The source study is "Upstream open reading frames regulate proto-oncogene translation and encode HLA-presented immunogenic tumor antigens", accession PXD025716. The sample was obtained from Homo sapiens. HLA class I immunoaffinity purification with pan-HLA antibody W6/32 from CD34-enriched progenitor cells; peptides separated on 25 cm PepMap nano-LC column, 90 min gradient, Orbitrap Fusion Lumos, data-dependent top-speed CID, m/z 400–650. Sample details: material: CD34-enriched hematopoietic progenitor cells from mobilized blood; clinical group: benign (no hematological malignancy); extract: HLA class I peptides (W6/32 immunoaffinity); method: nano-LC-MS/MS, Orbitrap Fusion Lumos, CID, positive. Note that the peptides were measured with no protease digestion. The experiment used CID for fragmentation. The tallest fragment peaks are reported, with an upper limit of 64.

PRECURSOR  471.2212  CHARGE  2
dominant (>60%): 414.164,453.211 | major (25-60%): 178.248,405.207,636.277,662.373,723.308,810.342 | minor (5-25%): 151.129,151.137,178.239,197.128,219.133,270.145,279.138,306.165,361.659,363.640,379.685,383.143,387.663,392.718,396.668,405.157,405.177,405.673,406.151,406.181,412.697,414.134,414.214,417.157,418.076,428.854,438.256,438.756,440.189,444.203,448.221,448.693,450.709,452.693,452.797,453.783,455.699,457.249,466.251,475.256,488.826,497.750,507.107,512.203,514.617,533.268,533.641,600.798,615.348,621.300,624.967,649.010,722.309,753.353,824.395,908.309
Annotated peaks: y_2 +SL (219.133) | y_3 +S (306.165) | b_6 (636.277) | b_7 +S (723.308) | b_8 +S (810.342) | b_8^2 (405.673) | b_8-H2O^2 (396.668)
Match: SRSSSMSSL (confidence 0.70); or SRSSSMSSI (confidence 0.15)
Precursor neutral mass: 940.428 Da